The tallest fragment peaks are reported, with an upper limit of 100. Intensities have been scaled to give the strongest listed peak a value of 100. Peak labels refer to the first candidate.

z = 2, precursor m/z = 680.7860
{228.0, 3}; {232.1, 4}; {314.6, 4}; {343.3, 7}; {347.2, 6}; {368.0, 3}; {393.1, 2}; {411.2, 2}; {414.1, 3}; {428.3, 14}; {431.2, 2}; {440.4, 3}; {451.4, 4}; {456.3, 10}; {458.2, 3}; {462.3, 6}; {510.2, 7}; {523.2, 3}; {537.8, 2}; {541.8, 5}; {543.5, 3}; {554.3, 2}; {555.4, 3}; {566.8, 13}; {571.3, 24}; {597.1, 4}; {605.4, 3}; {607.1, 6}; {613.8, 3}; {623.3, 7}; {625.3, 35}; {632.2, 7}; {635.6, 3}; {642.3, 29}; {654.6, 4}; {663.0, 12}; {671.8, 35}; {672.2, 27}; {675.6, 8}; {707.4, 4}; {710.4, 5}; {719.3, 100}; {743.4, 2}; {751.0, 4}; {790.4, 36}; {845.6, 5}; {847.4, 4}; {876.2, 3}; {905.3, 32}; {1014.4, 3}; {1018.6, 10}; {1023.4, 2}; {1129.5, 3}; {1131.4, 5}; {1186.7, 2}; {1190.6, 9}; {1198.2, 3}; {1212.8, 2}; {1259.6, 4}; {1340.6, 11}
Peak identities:
  232.1 y2
  343.3 b3
  347.2 y3
  428.3 a4
  456.3 b4
  462.3 y4
  554.3 b5-17
  566.8 y10^2
  571.3 b5
  625.3 b6-17
  642.3 b6
  671.8 precursor-18^2
  719.3 y6
  790.4 y7
  905.3 y8
  1014.4 b9
  1018.6 y9
  1129.5 b10
Top hit: LDNIDAPC[Carbamidomethyl]DDGR [99%]
Modified residues: carbamidomethylation on C8 | Elemental formula: C53H85N17O23S | Monoisotopic mass: 1359.5725 Da | Precursor error: -11.1 ppm | Protein match: Pyruvate:ferredoxin oxidoreductase (por1, A0A975BMI6) | Organism: Desulfonema magnum | Precursor neutral mass: 1359.557 Da | Stretches of unproven order: L1-D2, P7-C8, G11-R12

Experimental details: Source species: Desulfonema magnum str. Montpellier. The sample: material: cells; medium: p-cresol; extract: whole-cell lysate, in-solution tryptic digest (shotgun). The peptides come from proteins digested with trypsin. Note that the instrument was Bruker Daltonics amaZon series. Fragments were measured at unit resolution, so match them within 0.5 m/z.